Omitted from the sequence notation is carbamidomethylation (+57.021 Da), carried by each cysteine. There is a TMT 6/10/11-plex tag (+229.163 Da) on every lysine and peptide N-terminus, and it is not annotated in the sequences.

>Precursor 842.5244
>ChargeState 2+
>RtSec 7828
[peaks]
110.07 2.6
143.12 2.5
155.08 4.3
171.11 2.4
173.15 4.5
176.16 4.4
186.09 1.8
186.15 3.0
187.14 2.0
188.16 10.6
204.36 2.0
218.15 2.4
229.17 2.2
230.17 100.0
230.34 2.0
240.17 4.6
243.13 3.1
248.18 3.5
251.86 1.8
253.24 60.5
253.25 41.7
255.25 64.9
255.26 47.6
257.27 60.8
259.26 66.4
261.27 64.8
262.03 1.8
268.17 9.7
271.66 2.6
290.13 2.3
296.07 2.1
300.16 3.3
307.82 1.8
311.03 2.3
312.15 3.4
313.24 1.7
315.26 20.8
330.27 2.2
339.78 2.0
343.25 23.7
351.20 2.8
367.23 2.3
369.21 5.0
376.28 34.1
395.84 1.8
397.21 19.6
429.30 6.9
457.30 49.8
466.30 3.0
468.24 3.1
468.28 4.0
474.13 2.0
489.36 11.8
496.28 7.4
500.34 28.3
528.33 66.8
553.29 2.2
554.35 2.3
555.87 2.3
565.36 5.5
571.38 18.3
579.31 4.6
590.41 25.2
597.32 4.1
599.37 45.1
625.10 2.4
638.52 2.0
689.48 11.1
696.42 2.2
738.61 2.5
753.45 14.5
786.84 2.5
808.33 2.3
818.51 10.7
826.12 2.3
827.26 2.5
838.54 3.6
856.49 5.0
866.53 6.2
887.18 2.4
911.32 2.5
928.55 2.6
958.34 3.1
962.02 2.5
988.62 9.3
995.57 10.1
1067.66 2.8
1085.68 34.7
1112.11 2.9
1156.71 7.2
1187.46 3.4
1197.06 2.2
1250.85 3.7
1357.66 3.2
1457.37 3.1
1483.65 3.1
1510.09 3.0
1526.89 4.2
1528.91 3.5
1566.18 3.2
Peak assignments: 230.17 -> intact tag, 268.17 -> PGI internal, 300.16 -> GIE internal, 315.26 -> a1, 343.25 -> b1, 376.28 -> y1, 397.21 -> PGIE internal, 429.30 -> a2, 457.30 -> b2, 489.36 -> y2, 496.28 -> PGIEV internal, 500.34 -> a3, 528.33 -> b3, 571.38 -> a4, 590.41 -> y3, 597.32 -> PGIEVT internal, 599.37 -> b4, 689.48 -> y4, 696.42 -> b5, 753.45 -> b6, 818.51 -> y5, 838.54 -> a7, 866.53 -> b7, 988.62 -> y7, 995.57 -> b8, 1067.66 -> y8-H2O, 1085.68 -> y8, 1156.71 -> y9
Suggested sequence: LNAAPGIEVTIK (near certain, 99%)
Chemical formula: C71[13C]8H136N16[15N]2O21 | Calculated mass: 1683.0337 Da | Matched intensity: 49% | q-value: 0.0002 | Observed mass: 1683.034 Da | Order taken from the database: none

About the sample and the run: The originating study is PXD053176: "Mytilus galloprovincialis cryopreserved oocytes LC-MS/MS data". The sample analysed here came from Mytilus galloprovincialis. The proteins had been digested by trypsin. The mass spectrometer used for acquisition was LTQ Orbitrap Elite.